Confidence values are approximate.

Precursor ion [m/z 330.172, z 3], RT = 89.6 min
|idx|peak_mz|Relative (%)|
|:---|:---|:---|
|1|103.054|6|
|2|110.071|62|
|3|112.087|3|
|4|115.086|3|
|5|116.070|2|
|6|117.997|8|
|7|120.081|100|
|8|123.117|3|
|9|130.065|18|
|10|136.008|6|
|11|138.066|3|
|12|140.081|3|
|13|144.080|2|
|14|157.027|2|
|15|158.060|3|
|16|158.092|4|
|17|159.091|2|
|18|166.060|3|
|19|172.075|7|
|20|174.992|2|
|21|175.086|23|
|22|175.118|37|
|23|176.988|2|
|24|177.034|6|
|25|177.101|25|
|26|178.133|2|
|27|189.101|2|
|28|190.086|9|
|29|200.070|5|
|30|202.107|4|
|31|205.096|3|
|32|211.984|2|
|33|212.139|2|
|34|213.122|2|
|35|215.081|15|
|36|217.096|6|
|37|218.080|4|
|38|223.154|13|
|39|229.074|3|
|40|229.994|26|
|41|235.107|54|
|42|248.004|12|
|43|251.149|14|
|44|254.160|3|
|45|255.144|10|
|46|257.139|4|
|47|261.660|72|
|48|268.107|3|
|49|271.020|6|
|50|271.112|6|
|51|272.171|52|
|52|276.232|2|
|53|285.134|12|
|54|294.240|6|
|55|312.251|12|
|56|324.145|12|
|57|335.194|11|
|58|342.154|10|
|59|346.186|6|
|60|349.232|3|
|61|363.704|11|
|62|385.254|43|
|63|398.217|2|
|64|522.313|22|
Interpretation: DFGFHLPR - near certain
Modified residues: none
Molecular formula: C47H65N13O11
Share of listed intensity explained: 69%
Cleavages seen: 6 of 7
Neutral mass: 987.494 Da
Fragment matches: y1 = 175.118 | y2 = 272.171 | y3 = 385.254 | y4 = 522.313 | y4++ = 261.660 | y5++ = 335.194 | y6++ = 363.704 | y1-NH3 = 158.092 | y2-H2O = 254.160 | y2-NH3 = 255.144 | a2 = 235.107 | int FG-CO = 177.101 | int FG = 205.096 | int HL-CO = 223.154 | int HL = 251.149 | int FH-CO = 257.139 | int FH = 285.134 | int GFH = 342.154 | int FHL = 398.217 | imm(H) = 110.071 | imm(R-NH3) = 112.087 | imm(F) = 120.081

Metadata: The proteins underwent trypsin digestion. Fragmentation by HCD; spectra measured on Q Exactive.